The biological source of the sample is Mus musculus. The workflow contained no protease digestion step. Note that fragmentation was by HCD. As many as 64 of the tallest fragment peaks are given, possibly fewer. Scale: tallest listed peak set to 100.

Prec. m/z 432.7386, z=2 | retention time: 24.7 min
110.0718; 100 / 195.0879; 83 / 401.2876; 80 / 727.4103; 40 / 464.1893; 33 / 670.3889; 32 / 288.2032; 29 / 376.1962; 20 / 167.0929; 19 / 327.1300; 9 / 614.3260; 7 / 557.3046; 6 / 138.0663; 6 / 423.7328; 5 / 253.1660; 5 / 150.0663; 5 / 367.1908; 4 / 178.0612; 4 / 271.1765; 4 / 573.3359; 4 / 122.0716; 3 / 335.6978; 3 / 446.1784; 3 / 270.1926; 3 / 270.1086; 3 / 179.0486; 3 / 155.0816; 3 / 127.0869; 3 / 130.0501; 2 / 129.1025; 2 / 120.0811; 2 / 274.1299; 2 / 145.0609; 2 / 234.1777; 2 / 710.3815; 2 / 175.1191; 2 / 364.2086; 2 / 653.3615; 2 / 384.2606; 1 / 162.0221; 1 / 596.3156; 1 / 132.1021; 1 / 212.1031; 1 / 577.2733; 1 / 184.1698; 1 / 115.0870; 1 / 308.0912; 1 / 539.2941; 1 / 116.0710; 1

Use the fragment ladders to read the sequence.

For precursor m/z 432.7386 and charge 2+: neutral mass 863.463 Da.

Reading the y ions from the C-terminus, with water plus a proton (19.018) as the start:
y1 132.1021: +113.0843 = L/I
y2 288.2032: +156.1011 = R
y3 401.2876: +113.0844 = L/I
y5 573.3359: +172.0483 = tentatively D + G, order unknown
y6 670.3889: +97.0530 = P
y7 727.4103: +57.0214 = G
How far from the last y ion to MH+? 137.06 = H

b ladder from the N-terminus, baseline proton = 1.007:
b2 195.0879: +194.0806 = tentatively G + H, order unknown
b? 464.1893: +269.1014 = a gap that this step does not resolve
b? 577.2733: +113.0840 = L/I
What is left from the last b ion to MH+ less water: 269.19 = tentatively L/I + R, order unknown

Partial sequence: HGP[172.0483 Da]LRL. Mass does not tell L from I, so L stands for either.

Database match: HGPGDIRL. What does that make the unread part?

GD weighs 172.048, for the gap of 172.0483.
Whole peptide: calculated 863.461 Da, measured 863.463.

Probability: 99%
Marked peaks: y1 at 132.1021 | y2 at 288.2032 | y3 at 401.2876 | y5 at 573.3359 | y6 at 670.3889 | y6++ at 335.6978 | y7 at 727.4103 | y7++ at 364.2086 | b2 at 195.0879 | b5 at 464.1893 | b6 at 577.2733 | b7++ at 367.1908 | y2-H2O at 270.1926 | y2-NH3 at 271.1765 | y3-NH3 at 384.2606 | y6-NH3 at 653.3615 | y7-NH3 at 710.3815 | b3-H2O at 274.1299 | b5-H2O at 446.1784 | a2 at 167.0929 | precursor-H2O++ at 423.7328 | internal GP-CO at 127.0869 | internal GP at 155.0816 | internal GPG at 212.1031 | internal PGD at 270.1086 | internal GPGD at 327.1300 | internal PGDIR at 539.2941 | H immonium at 110.0718